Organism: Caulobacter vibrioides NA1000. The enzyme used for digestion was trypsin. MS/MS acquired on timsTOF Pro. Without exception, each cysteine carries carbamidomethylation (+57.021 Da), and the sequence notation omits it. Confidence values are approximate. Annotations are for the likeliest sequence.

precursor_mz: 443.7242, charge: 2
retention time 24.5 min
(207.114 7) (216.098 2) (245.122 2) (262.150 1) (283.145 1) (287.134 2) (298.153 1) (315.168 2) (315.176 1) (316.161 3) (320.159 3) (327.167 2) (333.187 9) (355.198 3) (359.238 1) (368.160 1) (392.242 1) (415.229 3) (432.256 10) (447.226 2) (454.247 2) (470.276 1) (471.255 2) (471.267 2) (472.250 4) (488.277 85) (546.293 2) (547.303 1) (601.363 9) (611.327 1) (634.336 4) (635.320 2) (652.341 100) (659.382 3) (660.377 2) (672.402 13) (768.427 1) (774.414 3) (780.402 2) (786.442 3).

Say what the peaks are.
{"y(2) +SR": 262.15, "y(3) +A": 333.19, "y(4) +V": 432.26, "y(6) +YG": 652.34, "y(2)-NH3": 245.12, "y(3)-H2O": 315.18, "y(3)-NH3": 316.16, "y(4)-NH3": 415.23, "y(5)-H2O": 471.27, "y(5)-NH3": 472.25, "y(6)-H2O": 634.34, "y(6)-NH3": 635.32, "a(2)": 207.11, "GVAS internal": 315.17, "YGV internal": 320.16, "FYG internal": 368.16}

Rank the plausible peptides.
SFYGVASR, probability 0.99
Probably co-isolated: TNAIELAR (2+, m/z 444.25): b(2) 216.10, b(3) 287.13, y(3) 359.24, y(5) 601.36, y(6) 672.40, y(7) 786.44